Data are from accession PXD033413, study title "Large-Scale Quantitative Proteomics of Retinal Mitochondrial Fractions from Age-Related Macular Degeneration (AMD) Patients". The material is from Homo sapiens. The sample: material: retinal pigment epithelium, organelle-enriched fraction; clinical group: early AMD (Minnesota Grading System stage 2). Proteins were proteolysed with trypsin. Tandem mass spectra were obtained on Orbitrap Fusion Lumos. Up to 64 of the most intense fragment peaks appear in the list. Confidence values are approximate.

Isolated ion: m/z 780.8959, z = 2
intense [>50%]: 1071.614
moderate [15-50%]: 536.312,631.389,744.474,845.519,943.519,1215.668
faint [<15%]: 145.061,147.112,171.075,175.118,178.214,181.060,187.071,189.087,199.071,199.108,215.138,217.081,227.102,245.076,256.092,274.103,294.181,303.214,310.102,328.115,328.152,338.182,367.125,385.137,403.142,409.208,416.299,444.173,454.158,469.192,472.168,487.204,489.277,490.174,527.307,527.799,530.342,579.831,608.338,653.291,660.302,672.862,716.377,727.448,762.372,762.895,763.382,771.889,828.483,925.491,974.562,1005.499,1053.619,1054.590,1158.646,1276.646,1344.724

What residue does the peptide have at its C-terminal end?
Lysine, written K.

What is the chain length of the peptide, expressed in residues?
Its length is 14 residues.

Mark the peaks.
  147.112 y1 +K
  303.214 y2 +R
  416.299 y3 +L
  530.342 y4 +N
  631.389 y5 +T
  744.474 y6 +L
  845.519 y7 +T
  974.562 y8 +E
  1071.614 y9 +P
  536.312 y9++
  1158.646 y10 +S
  579.831 y10++
  1215.668 y11 +G
  608.338 y11++
  1344.724 y12 +E
  672.862 y12++
  716.377 y13++ +S
  217.081 b2 +ES
  403.142 b4 +EG
  490.174 b5 +S
  727.448 y6-NH3
  828.483 y7-NH3
  1054.590 y9-NH3
  527.307 y9-H2O++
  527.799 y9-NH3++
  199.071 b2-H2O
  328.115 b3-H2O
  385.137 b4-H2O
  472.168 b5-H2O
  189.087 a2
  771.889 prec-H2O++
  145.061 GS internal
  187.071 EG internal
  199.108 PE-CO internal
  215.138 TL internal
  227.102 PE internal
  256.092 SEG-H2O internal
  274.103 SEG internal
  328.152 PET internal

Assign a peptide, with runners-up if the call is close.
ESEGSPETLTNLRK (0.99)

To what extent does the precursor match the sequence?
Expected m/z 780.8968; deviation -1.2 ppm.